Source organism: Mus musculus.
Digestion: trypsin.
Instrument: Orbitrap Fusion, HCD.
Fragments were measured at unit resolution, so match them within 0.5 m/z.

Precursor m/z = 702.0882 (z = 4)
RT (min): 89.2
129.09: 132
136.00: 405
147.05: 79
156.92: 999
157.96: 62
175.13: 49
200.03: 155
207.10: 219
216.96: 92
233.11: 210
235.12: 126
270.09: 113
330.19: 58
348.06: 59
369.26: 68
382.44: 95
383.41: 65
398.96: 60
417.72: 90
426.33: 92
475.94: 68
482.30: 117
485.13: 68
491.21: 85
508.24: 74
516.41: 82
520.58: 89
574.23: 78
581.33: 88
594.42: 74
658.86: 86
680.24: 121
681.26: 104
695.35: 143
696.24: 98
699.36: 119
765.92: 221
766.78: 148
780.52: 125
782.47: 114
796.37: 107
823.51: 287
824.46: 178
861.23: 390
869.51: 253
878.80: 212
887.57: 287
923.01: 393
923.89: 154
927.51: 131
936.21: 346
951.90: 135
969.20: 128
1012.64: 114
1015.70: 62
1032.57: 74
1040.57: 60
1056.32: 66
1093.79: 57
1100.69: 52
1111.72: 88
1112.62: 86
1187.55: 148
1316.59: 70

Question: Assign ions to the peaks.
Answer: y1 = 147.05, y7 = 796.37, y7(2+) = 398.96, y8 = 927.51, y9 = 1040.57, y10 = 1187.55, y10(2+) = 594.42, y11 = 1316.59, y11(2+) = 658.86, y13(2+) = 765.92, y14(2+) = 823.51, y15(2+) = 887.57, y16(2+) = 969.20, y17(2+) = 1012.64, y18(2+) = 1056.32, b2 = 270.09, b4 = 482.30, b5 = 581.33, b6 = 695.35, b7 = 782.47, b8 = 869.51, b9 = 1032.57, y1-H2O = 129.09, y2-NH3 = 233.11, immonium Y = 136.00

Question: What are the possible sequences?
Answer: LRPDVNSSYQDTLEFLMAGRDFCK, probability 0.99